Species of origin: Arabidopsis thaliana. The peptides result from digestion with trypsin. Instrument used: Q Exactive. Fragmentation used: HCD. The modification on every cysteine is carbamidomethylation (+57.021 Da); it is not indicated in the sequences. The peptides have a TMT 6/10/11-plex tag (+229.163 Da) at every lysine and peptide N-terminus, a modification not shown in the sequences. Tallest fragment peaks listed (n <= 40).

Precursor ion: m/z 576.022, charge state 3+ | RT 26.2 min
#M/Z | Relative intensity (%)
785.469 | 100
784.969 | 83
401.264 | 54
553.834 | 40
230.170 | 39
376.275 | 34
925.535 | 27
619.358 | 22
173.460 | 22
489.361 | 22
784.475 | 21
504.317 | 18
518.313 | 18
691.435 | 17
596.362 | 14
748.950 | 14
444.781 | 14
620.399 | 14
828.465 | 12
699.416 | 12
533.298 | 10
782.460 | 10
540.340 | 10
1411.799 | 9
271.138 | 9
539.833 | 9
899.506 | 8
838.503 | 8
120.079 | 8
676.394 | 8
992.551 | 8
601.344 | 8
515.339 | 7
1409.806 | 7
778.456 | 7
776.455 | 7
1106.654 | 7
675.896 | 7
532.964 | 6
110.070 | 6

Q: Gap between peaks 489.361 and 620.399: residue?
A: A difference of 131.038 is observed; it matches methionine (M), residue mass 131.040.

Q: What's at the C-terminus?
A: K = lysine.

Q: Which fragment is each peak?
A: y1 +K (376.275) | y2 +L (489.361) | y3 +M (620.399) | y4 +A (691.435) | y5 +F (838.503) | y6 +S (925.535) | y8++ +KD (699.416) | b3++ +VKD (401.264) | b4++ +S (444.781) | b5++ +F (518.313) | b6 +A (1106.654) | b6++ (553.834) | b7++ +M (619.358) | b8++ +L (675.896) | imm F (120.079) | whole tag (230.170) | b8++ isotope (676.394)

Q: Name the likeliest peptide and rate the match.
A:
1) VKDSFAMLK: 99%

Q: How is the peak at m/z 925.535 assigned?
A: For m/z 925.535, the assignment is y6: the last 6 residues (SFAMLK), charge 1+.

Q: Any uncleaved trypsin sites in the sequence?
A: 1 missed, following K2.

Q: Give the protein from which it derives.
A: Patellin-3 (PATL3, Q56Z59), residues 178 to 186 (other genes whose proteins hold it: 2).